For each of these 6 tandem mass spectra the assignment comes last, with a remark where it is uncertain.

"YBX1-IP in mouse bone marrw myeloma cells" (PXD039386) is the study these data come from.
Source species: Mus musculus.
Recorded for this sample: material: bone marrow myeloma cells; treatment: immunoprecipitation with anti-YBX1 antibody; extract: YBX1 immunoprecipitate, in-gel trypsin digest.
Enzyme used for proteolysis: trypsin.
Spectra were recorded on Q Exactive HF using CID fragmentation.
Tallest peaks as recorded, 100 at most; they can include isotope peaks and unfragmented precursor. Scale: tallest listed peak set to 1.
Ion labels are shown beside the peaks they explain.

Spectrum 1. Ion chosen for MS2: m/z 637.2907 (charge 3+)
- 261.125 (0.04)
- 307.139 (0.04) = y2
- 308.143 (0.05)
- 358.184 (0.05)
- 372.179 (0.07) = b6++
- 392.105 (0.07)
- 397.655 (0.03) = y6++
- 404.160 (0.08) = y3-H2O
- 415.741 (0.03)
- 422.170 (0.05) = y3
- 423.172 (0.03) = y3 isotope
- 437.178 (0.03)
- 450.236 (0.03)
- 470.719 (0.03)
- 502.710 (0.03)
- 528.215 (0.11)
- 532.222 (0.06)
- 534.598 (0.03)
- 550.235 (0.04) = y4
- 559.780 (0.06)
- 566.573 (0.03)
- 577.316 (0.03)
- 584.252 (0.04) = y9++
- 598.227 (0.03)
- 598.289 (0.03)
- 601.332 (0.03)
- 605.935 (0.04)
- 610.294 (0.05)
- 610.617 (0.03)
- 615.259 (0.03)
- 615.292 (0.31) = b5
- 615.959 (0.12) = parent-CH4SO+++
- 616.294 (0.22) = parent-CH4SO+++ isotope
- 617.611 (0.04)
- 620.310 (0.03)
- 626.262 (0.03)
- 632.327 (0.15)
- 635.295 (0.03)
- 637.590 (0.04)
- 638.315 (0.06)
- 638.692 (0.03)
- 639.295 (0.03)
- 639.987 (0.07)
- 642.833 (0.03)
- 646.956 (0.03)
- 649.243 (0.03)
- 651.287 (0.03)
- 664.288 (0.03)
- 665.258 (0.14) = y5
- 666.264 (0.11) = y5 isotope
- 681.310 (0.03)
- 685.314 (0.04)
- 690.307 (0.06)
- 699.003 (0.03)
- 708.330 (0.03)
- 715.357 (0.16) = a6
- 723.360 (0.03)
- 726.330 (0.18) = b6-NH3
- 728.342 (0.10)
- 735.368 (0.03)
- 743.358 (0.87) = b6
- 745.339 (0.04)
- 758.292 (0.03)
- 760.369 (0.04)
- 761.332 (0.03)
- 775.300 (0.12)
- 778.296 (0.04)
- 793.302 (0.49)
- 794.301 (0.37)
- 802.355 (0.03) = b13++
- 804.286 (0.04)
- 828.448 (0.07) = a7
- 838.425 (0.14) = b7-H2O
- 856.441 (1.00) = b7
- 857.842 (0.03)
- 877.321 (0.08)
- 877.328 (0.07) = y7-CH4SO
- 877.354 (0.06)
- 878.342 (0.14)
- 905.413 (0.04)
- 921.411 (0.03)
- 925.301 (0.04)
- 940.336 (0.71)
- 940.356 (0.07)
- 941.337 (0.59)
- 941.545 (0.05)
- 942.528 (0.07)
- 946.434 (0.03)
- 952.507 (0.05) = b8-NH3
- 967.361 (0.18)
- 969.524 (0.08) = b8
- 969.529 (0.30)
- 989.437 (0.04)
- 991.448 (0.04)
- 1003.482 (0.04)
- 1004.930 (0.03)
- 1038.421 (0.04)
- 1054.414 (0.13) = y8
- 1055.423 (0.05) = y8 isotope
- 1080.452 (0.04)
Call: KLEEDQIIM[+15.9949]EDQN[+0.9840]C[+57.0215]K [fairly confident, 85%]; KLEEDQIIM[+15.9949]EDQ[+0.9840]NC[+57.0215]K [doubtful, 5%]
PTMs: oxidation on M9, deamidation on N13 and carbamidomethylation on C14
Formula: C77H128N20O32S2
Calculated monoisotopic mass: 1908.8445 Da
Explained intensity: 42%
Protein match: Myosin-9 (Myh9, Q8VDD5)
Residues the ladder does not order: K1-D5, C14-K15

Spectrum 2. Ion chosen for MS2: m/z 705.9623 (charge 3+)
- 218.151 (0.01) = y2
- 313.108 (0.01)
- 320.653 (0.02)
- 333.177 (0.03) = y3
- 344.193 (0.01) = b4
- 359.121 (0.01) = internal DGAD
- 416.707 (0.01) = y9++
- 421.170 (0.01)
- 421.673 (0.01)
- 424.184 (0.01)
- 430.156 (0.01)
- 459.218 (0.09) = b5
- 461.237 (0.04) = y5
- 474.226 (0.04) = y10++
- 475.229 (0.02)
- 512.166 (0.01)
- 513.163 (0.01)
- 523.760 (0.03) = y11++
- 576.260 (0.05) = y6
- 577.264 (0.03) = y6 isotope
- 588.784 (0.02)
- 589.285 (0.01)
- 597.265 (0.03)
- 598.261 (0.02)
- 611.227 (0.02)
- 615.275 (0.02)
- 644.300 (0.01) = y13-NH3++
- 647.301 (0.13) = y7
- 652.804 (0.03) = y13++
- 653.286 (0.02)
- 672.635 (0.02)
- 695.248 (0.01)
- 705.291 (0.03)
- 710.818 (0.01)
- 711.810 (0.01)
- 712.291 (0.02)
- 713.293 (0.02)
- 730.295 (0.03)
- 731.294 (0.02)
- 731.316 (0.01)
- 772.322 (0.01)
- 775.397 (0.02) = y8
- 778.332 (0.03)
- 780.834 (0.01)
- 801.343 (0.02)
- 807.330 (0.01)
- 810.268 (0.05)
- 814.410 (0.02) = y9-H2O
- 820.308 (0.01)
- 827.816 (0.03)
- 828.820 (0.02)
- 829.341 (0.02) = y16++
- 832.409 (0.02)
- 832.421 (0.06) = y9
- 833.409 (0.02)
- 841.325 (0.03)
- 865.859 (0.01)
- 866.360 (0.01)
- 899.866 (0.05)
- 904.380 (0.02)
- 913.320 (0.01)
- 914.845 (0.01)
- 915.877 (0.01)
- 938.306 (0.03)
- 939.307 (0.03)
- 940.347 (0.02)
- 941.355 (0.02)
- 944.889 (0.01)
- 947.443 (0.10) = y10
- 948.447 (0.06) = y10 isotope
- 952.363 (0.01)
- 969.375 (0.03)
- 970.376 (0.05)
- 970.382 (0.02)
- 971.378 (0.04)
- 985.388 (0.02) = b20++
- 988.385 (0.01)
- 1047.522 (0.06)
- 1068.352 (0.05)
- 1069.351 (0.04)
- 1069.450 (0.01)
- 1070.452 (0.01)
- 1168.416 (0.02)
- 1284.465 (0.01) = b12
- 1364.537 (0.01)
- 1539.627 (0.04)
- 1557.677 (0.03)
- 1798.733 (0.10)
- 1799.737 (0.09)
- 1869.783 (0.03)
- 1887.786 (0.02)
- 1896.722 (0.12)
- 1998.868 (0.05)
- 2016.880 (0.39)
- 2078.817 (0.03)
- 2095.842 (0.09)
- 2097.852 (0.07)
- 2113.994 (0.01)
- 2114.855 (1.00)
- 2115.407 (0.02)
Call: KGTGDC[+47.9847]SDEEVDGKADGADAK [fairly confident, 85%]
PTMs: trioxidation on C6
Formula: C80H130N24O41S
Calculated monoisotopic mass: 2114.8546 Da
Explained intensity: 20%
Protein match: Myosin-9 (Myh9, Q8VDD5)
Residues the ladder does not order: K1-G4, C6-D8, G17-A18

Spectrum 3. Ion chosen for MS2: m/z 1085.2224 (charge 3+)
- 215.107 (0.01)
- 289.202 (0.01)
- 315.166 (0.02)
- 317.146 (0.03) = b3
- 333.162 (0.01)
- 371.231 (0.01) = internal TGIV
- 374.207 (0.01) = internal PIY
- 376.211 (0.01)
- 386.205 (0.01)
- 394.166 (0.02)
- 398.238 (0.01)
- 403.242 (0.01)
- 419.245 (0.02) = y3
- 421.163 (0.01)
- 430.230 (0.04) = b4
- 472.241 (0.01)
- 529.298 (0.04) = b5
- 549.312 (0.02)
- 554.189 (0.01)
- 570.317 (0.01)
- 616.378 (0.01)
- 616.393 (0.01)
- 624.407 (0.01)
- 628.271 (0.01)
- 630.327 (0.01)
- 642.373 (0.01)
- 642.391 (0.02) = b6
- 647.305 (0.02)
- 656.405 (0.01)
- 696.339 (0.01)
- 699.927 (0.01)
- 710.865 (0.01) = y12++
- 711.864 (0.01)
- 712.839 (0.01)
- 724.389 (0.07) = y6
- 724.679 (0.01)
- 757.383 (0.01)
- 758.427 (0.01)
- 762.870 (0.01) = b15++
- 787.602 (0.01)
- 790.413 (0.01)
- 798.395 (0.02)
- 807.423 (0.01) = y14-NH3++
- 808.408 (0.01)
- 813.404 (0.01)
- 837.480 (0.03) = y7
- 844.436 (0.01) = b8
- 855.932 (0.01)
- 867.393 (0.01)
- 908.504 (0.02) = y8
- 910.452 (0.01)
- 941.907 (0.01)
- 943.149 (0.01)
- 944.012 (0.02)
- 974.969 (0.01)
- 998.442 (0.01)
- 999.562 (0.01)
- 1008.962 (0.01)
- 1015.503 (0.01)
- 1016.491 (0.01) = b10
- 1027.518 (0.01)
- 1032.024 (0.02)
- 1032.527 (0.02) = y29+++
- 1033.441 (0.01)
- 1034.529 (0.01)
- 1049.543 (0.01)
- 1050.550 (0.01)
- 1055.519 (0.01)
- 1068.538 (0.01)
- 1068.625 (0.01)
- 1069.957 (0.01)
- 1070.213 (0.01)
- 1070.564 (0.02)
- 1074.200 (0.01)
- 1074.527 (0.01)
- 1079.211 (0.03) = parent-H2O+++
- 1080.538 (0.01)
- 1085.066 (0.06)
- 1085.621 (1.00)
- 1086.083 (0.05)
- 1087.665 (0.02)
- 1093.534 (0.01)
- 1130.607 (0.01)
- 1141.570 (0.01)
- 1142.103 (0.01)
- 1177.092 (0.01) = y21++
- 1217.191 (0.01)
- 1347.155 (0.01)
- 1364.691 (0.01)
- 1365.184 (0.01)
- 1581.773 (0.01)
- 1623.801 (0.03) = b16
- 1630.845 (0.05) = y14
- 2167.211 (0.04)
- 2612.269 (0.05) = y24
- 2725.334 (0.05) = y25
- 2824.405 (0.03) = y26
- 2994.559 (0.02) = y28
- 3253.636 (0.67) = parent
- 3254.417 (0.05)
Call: [+57.0215]-TTGIVLDSGDGVTHNVPIYEGYALPHAIMR [leaning, 70%]

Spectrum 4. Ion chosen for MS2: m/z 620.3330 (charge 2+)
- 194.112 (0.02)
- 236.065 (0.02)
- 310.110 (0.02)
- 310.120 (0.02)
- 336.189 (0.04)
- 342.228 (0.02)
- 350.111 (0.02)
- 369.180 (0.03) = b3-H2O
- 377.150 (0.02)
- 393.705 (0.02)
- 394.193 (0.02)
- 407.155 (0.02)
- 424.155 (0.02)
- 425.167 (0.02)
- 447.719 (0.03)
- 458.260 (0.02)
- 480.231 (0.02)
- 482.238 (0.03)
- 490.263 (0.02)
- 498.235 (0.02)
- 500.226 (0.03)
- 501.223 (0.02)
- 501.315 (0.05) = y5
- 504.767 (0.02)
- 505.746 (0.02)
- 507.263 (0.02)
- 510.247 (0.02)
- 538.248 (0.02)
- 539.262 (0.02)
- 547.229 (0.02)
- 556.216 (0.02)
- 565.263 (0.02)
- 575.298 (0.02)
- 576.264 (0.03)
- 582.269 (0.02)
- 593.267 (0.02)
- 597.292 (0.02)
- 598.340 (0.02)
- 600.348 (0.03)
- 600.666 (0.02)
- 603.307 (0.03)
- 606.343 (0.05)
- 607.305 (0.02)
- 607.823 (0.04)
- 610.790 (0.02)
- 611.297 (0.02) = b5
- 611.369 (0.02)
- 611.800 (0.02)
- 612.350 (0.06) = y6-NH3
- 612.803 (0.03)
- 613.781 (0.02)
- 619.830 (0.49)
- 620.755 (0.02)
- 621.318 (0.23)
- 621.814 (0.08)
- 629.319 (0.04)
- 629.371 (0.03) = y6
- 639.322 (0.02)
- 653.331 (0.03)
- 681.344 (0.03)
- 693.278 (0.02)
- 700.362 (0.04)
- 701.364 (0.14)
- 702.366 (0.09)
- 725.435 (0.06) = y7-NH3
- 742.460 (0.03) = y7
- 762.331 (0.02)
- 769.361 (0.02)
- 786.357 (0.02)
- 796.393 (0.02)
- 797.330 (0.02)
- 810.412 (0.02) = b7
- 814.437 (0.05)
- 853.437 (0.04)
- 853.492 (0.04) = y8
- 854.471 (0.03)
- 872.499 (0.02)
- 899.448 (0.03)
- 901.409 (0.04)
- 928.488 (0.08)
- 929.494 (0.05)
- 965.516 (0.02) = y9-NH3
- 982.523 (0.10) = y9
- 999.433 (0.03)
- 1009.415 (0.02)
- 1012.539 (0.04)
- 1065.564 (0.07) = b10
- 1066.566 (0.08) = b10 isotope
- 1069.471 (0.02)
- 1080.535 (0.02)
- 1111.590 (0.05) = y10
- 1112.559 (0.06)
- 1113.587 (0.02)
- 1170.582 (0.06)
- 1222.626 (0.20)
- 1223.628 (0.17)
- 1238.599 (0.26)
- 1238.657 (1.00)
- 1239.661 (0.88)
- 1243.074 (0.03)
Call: KEEE[-18.0106]LQAALAR [doubtful, 25%]; KEE[-18.0106]ELQAALAR [doubtful, 15%]

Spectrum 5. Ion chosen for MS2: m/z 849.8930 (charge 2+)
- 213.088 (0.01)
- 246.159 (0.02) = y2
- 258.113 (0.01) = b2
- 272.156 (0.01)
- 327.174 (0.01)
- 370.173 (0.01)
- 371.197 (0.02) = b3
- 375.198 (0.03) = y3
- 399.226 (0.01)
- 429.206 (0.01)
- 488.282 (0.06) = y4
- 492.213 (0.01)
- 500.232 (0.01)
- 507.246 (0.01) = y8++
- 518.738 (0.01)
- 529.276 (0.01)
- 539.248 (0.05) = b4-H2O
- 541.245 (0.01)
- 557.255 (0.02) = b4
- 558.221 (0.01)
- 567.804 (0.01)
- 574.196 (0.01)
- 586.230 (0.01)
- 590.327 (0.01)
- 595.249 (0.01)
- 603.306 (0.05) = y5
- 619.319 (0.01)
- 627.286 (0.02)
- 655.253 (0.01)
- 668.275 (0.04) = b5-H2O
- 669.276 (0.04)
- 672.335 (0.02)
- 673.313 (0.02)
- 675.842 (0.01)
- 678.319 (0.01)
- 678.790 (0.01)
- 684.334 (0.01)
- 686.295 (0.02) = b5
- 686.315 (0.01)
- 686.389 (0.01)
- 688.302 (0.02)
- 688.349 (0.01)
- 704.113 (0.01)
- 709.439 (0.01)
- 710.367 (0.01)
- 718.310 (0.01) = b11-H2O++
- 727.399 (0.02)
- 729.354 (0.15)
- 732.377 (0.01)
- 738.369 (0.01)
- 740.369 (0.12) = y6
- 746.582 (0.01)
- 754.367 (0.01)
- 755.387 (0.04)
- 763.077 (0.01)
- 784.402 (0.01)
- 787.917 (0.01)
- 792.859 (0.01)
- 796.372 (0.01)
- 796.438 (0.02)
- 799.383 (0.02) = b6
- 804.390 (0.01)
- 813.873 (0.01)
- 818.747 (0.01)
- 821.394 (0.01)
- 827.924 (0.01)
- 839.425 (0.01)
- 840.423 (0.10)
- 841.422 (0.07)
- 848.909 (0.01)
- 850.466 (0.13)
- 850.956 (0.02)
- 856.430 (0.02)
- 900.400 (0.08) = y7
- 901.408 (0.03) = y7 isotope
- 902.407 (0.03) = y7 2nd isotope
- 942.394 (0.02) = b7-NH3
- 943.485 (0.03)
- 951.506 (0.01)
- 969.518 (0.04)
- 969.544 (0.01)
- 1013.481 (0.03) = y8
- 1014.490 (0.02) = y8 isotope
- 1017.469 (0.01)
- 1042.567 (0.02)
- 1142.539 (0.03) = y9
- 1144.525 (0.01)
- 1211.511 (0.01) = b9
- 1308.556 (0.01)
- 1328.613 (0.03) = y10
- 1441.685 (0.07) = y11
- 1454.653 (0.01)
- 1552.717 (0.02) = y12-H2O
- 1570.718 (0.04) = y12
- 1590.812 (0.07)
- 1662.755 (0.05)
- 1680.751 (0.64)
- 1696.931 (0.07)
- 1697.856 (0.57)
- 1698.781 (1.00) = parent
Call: QELE[+57.0215]EIC[+57.0215]HDLEAR [leaning, 75%]

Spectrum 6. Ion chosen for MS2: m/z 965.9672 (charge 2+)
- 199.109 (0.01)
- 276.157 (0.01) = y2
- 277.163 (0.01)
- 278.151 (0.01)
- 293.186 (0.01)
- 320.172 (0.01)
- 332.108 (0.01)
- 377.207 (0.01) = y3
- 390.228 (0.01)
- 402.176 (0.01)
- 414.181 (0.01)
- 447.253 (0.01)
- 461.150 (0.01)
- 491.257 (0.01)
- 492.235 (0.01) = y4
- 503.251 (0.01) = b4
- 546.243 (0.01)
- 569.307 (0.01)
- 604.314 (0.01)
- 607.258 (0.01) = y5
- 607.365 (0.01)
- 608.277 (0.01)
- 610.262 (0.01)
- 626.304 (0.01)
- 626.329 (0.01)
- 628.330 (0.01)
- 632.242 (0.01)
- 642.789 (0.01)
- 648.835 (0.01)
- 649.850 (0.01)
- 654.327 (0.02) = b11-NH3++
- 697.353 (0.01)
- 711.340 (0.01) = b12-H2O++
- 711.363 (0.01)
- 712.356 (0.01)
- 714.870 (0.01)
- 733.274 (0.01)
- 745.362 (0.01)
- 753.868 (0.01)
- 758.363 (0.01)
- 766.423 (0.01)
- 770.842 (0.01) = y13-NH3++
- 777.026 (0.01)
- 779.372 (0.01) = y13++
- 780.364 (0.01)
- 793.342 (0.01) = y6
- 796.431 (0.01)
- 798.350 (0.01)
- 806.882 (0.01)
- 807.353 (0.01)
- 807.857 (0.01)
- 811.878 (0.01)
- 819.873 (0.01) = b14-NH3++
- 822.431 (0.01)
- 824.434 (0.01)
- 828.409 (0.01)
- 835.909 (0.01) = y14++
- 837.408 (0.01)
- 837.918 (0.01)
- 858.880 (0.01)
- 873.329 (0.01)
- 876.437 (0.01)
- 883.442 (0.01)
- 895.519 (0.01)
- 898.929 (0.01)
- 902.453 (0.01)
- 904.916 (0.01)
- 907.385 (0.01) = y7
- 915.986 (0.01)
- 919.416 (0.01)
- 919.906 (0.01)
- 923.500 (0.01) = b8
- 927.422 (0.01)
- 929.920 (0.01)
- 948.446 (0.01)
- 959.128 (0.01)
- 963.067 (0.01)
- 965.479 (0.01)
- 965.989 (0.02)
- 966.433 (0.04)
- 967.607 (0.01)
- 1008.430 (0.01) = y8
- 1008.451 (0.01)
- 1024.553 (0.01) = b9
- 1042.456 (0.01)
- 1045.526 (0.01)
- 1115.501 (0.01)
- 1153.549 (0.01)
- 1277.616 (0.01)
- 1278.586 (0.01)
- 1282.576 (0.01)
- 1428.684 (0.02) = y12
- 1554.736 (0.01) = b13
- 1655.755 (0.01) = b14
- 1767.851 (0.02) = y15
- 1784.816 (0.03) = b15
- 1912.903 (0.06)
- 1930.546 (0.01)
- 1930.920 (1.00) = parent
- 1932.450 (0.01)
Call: YPIEHGIITNWDDTEK [tentative, 40%]